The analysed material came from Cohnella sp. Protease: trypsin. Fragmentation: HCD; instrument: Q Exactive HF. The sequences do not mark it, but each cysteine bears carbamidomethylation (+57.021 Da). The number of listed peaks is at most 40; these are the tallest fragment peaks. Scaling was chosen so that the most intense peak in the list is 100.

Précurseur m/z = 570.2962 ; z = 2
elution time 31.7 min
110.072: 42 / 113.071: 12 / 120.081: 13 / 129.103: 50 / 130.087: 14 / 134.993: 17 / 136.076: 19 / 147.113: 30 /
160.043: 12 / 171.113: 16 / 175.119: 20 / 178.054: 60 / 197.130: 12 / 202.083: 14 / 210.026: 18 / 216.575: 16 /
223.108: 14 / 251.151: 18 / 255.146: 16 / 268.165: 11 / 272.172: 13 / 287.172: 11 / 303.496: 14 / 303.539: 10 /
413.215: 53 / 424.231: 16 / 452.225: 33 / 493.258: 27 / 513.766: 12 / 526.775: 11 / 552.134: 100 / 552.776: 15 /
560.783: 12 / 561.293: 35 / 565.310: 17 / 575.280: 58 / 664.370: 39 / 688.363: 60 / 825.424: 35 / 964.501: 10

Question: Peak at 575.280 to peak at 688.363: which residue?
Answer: That is a gap of 113.083, so it matches leucine or isoleucine (L/I) (residue mass 113.084).

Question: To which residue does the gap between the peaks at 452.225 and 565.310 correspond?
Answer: Delta = 113.085; match: leucine or isoleucine (L/I) (residue mass 113.084).

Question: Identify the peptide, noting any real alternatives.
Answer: SGGLHLSESPR
Conf.: very high, 99%

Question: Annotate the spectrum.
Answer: y1+ at 175.119, y2+ at 272.172, y5+ at 575.280, y6+ at 688.363, y7+ at 825.424, y7++ at 413.215, y10++ at 526.775, b3+ at 202.083, b5+ at 452.225, b6+ at 565.310, y2-NH3+ at 255.146, a5+ at 424.231, parent-H2O++ at 561.293, GL internal at 171.113, LH internal at 251.151, imm. H at 110.072

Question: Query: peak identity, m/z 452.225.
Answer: m/z 452.225, ion b5+, the first 5 residues (SGGLH), charge 1+.

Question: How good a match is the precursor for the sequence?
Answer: The m/z should be 570.2938 in theory, so the error is +4.2 ppm.

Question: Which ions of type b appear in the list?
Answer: b3, b5 and b6.

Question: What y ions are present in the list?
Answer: y1, y2, y5, y6, y7 and y10.